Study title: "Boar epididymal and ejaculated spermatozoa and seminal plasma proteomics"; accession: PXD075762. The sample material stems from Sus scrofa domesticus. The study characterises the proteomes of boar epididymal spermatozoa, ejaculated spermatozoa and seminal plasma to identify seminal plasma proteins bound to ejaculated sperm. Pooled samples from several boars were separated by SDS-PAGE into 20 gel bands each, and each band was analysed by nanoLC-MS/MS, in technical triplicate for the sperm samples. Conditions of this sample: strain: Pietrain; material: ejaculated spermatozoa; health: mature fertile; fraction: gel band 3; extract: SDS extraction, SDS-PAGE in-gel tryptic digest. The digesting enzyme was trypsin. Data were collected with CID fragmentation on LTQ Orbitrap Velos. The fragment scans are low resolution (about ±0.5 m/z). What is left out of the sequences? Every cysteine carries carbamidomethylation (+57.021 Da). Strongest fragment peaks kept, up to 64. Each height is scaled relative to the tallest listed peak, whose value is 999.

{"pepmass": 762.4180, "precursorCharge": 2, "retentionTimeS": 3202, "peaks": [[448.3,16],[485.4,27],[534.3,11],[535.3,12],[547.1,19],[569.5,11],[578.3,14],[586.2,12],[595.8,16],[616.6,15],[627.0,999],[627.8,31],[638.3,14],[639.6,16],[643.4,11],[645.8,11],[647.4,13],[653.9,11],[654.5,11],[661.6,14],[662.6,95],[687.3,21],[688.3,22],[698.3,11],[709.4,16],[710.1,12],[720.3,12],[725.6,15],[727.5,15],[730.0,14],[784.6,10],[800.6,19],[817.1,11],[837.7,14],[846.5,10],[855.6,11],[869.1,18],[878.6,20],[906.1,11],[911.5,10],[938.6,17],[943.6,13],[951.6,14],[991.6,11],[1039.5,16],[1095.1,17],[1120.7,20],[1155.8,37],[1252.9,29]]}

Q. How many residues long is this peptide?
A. It contains 14 residues.

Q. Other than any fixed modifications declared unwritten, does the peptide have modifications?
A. No, none to report.

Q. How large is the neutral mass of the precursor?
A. Neutral mass: 1522.821 Da; formula: (m/z − 1.00728) × 2.

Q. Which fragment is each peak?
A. 485.4 -> y4; 1155.8 -> y10; 1252.9 -> y11; 627.0 -> y11++; 662.6 -> y12++

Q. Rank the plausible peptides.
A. {"SLAPPEEITTPQLK": "99%"}

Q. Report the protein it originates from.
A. Leucine-rich repeat and guanylate kinase domain-containing protein (A0A8D0XM37), residues 610 to 623 (not unique: other genes encoding it, 7).